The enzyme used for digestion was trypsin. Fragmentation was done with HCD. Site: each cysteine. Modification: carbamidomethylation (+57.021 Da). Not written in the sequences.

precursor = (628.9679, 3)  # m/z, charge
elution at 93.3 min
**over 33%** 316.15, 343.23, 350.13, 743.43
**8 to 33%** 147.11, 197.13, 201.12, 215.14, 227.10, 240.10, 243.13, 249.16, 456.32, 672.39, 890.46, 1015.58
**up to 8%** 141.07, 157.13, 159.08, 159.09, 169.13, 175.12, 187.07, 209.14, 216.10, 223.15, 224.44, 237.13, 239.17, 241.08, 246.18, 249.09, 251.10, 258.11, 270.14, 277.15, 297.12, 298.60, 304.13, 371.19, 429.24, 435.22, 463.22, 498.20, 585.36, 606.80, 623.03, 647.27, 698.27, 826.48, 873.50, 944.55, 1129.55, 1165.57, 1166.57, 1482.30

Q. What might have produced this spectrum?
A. ADYLEQSSTM[Oxidation]ASEIPVK [confident]

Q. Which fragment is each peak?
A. {"y1": 147.11, "a2": 159.08, "internal PV-CO": 169.13, "b2": 187.07, "internal PV": 197.13, "internal LE-CO": 215.14, "internal QS": 216.10, "internal EQ-H2O": 240.10, "internal LE": 243.13, "y2": 246.18, "internal TM[Oxidation]": 249.09, "internal YL-CO": 249.16, "internal EQ": 258.11, "internal YL": 277.15, "y3": 343.23, "b3": 350.13, "internal LEQ": 371.19, "a4": 435.22, "y4": 456.32, "b4": 463.22, "y5": 585.36, "y6": 672.39, "y7": 743.43, "y8": 890.46, "y11": 1165.57, "y11 M+1": 1166.57}

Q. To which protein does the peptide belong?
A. 2-oxoadipate dioxygenase/decarboxylase (B9G79_07120, A0A1Z3N7B6, Bdellovibrio bacteriovorus), residues 204 to 220; number of other genes with the same peptide: 3.

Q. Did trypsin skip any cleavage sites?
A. Missed cleavages: none.